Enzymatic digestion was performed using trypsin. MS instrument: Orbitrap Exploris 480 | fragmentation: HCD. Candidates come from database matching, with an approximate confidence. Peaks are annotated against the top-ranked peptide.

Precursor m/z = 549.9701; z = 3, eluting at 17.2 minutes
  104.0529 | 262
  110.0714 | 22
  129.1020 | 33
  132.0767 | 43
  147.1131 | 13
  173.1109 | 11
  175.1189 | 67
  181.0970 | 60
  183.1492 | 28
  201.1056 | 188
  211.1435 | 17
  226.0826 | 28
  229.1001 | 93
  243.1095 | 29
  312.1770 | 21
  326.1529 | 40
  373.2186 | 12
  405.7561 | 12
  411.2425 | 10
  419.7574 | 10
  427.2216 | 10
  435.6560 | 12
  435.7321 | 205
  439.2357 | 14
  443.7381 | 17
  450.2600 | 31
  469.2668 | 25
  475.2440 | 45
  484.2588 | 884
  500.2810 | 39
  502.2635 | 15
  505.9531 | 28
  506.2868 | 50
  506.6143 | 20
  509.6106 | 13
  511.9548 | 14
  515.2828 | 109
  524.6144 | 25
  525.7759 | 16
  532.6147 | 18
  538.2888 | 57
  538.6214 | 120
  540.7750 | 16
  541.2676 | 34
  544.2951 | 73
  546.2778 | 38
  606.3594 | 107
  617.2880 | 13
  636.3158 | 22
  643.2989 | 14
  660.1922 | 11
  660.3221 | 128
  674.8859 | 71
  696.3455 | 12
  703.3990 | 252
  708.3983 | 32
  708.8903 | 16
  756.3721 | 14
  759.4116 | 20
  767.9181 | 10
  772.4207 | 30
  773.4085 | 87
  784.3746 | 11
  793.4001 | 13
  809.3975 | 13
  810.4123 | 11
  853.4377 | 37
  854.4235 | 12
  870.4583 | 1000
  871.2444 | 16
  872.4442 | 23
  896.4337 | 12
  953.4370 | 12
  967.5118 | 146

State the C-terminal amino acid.
That is arginine (R).

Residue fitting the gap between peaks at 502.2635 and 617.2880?
The distance between the peaks is 115.0245, which fits the residue mass of aspartate (D), 115.0269.

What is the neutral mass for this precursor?
1646.888 Da. Working: subtract the proton mass 1.00728 from the m/z, then multiply by 3.

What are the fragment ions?
175.1189 = y1 +R, 373.2186 = y3 +TP, 502.2635 = y4 +E, 617.2880 = y5 +D, 443.7381 = y7^2+ +IR, 500.2810 = y8^2+ +L, 606.3594 = y10^2+ +LV, 674.8859 = y11^2+ +H, 450.2600 = y11^3+, 703.3990 = y12^2+ +G, 469.2668 = y12^3+, 511.9548 = y13^3+ +Q, 243.1095 = b2 +NQ, 756.3721 = y6-17, 226.0826 = b2-17, 544.2951 = p-17^3+, 110.0714 = immonium H

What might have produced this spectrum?
NQGHLVLIRDETPR
ID confidence: 0.99
Likely interfering peptide: MPPLNAYHR [z=2] - 229.1001 = b2, 312.1770 = y2, 326.1529 = b3, 439.2357 = b4, 475.2440 = y3, 546.2778 = y4, 660.3221 = y5, 773.4085 = y6, 870.4583 = y7, 967.5118 = y8